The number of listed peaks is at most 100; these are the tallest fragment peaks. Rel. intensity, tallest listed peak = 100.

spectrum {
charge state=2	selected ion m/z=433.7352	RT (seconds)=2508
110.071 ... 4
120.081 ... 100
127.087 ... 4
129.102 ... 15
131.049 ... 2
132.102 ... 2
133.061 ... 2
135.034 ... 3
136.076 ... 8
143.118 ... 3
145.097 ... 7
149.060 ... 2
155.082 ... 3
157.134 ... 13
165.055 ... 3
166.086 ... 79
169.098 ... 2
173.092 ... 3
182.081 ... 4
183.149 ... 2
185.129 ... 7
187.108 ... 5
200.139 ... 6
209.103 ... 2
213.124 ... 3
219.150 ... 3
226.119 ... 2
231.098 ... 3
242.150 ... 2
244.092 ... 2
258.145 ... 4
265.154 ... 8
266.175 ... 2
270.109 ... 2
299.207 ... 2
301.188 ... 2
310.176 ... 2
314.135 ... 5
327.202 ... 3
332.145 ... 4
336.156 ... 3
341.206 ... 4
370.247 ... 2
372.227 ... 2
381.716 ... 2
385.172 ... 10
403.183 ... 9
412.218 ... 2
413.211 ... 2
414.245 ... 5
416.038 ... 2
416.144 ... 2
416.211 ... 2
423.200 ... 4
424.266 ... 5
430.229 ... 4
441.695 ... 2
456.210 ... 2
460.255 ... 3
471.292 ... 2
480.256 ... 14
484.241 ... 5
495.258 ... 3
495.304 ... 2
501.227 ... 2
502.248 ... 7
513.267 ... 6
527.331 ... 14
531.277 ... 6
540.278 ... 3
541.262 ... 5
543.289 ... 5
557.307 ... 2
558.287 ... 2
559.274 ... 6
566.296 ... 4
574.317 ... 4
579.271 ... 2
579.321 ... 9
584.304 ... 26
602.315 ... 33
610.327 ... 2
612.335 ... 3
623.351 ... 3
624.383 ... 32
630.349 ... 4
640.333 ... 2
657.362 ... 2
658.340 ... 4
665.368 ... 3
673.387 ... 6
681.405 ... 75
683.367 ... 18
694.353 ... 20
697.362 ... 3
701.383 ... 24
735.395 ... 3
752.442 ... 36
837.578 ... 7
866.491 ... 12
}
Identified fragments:
mz,ion
120.081,F immonium
166.086,y1
200.139,b2
265.154,y2
301.188,b3
314.135,TET-H2O internal
332.145,TET internal
403.183,TETA internal
412.218,b4-H2O
430.229,b4
513.267,b5-H2O
531.277,b5
574.317,a6
584.304,b6-H2O
602.315,b6
673.387,a7
683.367,b7-H2O
701.383,b7
Putative peptide: AKTETAVF - 0.99
Modified residues: none
Calculated mass: 865.4545 Da
Precursor mass error: +1.5 ppm
Matched intensity: 42%
Bond coverage: 6 of 7
From protein: Serine/threonine-protein phosphatase 6 regulatory subunit 3 (PPP6R3, Q5H9R7)
Protein's organism: Homo sapiens
Order not shown by the fragments: A1-K2

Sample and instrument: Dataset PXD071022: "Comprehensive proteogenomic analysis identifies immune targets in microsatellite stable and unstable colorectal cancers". organism=Homo sapiens. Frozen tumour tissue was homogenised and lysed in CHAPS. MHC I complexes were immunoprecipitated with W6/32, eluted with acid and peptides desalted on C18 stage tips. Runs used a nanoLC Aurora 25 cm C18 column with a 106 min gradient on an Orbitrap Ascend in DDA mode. Experimental condition: material: primary tumor tissue (colon); clinical group: colorectal adenocarcinoma; extract: HLA class I peptides (W6/32 immunoprecipitation). There was no protease digestion in this experiment. For these measurements the instrument was Orbitrap Ascend.